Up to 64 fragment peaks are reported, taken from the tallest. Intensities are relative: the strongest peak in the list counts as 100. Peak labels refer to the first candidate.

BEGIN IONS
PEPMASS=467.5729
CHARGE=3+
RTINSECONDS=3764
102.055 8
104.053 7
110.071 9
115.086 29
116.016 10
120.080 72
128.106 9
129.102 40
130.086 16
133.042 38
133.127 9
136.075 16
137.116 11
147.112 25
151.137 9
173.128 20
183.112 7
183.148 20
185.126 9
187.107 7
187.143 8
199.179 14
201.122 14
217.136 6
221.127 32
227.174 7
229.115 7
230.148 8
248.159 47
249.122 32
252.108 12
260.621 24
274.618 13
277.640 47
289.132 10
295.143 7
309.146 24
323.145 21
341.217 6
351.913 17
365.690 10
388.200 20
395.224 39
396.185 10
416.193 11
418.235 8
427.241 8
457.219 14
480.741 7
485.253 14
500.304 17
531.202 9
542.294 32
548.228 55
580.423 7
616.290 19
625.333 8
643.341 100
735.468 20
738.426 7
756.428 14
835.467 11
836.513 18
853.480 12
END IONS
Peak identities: {"147.11": "y_1", "248.16": "y_2", "395.22": "y_3", "542.29": "y_4", "643.34": "y_5", "756.43": "y_6", "853.48": "y_7", "427.24": "y_7^2", "289.13": "b_2", "388.20": "b_3", "548.23": "b_4", "274.62": "b_4^2", "323.15": "b_5^2", "129.10": "y_1-18", "130.09": "y_1-17", "230.15": "y_2-18", "625.33": "y_5-18", "835.47": "y_7-18", "418.24": "y_7-18^2", "531.20": "b_4-17", "133.04": "a_1", "221.13": "internal-TF-28", "249.12": "internal-TF", "295.14": "internal-FF", "485.25": "internal-KVC[Carbamidomethyl]P", "120.08": "imm F"}
Candidates, best first:
  C[Carbamidomethyl]KVC[Carbamidomethyl]PLTFFTK (confidence 99%)
Modified residues: carbamidomethylation on C1 and carbamidomethylation on C4; Elemental formula: C64H101N15O16S2; Monoisotopic mass: 1399.6992 Da; Share of listed intensity explained: 58%; Source protein: Zinc finger protein 362 (ZNF362, Q5T0B9); Protein positions: 229-239; Measured neutral mass: 1399.697 Da; Order taken from the database: C1-K2

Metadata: The material is from Homo sapiens. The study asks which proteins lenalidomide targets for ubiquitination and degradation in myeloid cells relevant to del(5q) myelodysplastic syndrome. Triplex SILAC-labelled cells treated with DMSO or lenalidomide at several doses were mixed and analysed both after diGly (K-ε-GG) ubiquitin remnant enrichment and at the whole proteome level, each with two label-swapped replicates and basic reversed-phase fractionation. Experimental condition: extract: whole proteome; method: triplex SILAC (light/medium/heavy), basic reversed-phase fractionation, Q Exactive; silac mix: light lenalidomide 1 uM, medium lenalidomide 10 uM, heavy DMSO; fraction: 23. Peptides were generated by digestion with trypsin. MS2 fragmentation method: HCD.